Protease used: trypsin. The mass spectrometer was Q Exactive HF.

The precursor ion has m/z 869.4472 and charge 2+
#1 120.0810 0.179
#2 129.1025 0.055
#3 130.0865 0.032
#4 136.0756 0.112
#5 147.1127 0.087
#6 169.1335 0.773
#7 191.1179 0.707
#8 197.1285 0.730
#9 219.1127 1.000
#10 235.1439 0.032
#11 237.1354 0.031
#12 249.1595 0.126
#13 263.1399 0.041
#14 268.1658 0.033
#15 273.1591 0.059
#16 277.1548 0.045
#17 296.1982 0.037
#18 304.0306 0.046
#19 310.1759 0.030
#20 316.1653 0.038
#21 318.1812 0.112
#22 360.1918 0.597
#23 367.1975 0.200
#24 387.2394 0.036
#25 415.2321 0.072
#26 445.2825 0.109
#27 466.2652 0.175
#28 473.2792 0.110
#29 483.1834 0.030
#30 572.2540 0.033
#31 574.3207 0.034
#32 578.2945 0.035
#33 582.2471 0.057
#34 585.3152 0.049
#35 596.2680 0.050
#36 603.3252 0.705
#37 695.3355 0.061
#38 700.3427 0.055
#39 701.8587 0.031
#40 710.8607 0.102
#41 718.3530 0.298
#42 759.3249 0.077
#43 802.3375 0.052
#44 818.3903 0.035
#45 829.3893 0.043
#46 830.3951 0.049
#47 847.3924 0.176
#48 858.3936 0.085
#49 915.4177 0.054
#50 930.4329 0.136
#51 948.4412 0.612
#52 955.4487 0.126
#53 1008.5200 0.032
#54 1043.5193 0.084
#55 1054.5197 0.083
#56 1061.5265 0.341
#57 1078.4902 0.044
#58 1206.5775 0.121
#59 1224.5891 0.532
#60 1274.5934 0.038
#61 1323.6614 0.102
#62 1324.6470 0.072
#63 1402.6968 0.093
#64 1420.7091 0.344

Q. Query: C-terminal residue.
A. Lysine, K.

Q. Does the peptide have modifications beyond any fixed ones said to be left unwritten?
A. Yes, the peptide carries deamidation on N10.

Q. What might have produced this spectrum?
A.
  AFVPVYITEN(deam)HVGYK | 0.99

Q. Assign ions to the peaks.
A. 120.0810 is imm. F | 129.1025 is y1-18 | 130.0865 is y1-17 | 136.0756 is imm. Y | 147.1127 is y1 | 169.1335 is int. VP-28 | 191.1179 is a2 | 197.1285 is int. VP | 219.1127 is b2 | 235.1439 is int. VY-28 | 237.1354 is int. HV | 249.1595 is int. YI-28 | 263.1399 is int. VY | 277.1548 is int. YI | 296.1982 is int. VPV | 310.1759 is y2 | 318.1812 is b3 | 360.1918 is int. PVY | 367.1975 is y3 | 387.2394 is a4 | 415.2321 is b4 | 466.2652 is y4 | 473.2792 is int. PVYI | 483.1834 is int. TEN(deam)H | 574.3207 is int. PVYIT | 603.3252 is y5 | 701.8587 is y12-18(2+) | 710.8607 is y12(2+) | 718.3530 is y6 | 829.3893 is y7-18 | 847.3924 is y7 | 930.4329 is y8-18 | 948.4412 is y8 | 1043.5193 is y9-18 | 1061.5265 is y9 | 1206.5775 is y10-18 | 1224.5891 is y10 | 1323.6614 is y11 | 1402.6968 is y12-18 | 1420.7091 is y12

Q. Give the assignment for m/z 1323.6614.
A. m/z 1323.6614 is labelled y11, which refers to the last 11 residues (VYITENHVGYK), charge 1+.

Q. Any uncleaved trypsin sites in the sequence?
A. No, none.